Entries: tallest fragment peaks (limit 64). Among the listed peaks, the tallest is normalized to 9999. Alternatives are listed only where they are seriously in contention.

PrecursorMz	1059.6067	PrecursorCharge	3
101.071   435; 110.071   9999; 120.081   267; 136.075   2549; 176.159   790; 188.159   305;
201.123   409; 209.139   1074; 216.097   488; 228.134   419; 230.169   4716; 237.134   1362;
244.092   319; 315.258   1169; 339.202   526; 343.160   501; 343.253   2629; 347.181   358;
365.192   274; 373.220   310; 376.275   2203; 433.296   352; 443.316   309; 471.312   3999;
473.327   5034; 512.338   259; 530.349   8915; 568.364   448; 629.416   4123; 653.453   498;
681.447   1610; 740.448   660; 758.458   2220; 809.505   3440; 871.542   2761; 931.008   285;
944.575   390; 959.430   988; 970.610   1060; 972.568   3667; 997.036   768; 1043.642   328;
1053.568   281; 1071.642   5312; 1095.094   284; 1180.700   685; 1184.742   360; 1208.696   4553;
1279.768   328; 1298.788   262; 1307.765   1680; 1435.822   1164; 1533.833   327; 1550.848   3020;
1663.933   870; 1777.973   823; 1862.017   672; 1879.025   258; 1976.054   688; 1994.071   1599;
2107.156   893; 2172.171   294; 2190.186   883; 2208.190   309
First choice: (tmt)-IQPLQYVHVQDLNTNITVLEVGPK(tmt)
Match probability: 99%
Formula: C139[13C]8H240N34[15N]2O41
Theoretical neutral mass: 3175.8011 Da
Precursor error: -0.9 ppm
Bonds covered: 23 of 23
Species: Nematostella vectensis
Peaks accounted for:
- 110.071: imm(H)
- 530.349: y(3)
- 1071.642: b(7)
- 473.327: y(2)
- 230.169: whole tag
- 1208.696: b(8)
- 629.416: y(4)
- 471.312: b(2)
- 972.568: b(6)
- 809.505: b(5)
- 1550.848: b(11)
- 871.542: y(6)
- 343.253: b(1)
- 136.075: imm(Y)
- 758.458: y(5)
- 376.275: y(1)
- 1307.765: b(9)
- 681.447: b(4)
- 237.134: internal VH
- 315.258: a(1)
- 1435.822: b(10)
- 209.139: internal VH-CO
- 970.610: y(7)
- 2190.186: b(17)-NH3
- 1663.933: b(12)
- 1777.973: b(13)
- 997.036: b(15)²⁺
- 1976.054: b(15)-NH3
- 1180.700: a(8)
- 740.448: y(5)-H2O
- 339.202: internal QPL
- 343.160: internal VQD
- 653.453: a(4)
- 216.097: internal NT
- 568.364: b(3)
- 101.071: imm(Q)
- 228.134: internal VQ
- 201.123: internal TV
- 944.575: a(6)
- 1184.742: y(9)
- 1043.642: a(7)
- 1279.768: a(9)
- 1533.833: b(11)-NH3
- 244.092: internal QD
- 443.316: a(2)
- 931.008: b(14)-H2O²⁺
- 1095.094: b(17)-H2O²⁺
- 1053.568: b(16)²⁺
- 365.192: internal HVQ
- 1298.788: y(10)
- 512.338: y(3)-H2O
- 1879.025: b(14)

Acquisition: The biological material was derived from Nematostella vectensis. Recorded for this sample: material: decellularized mesoglea (extracellular matrix). The protease here was trypsin. MS instrument: Q Exactive.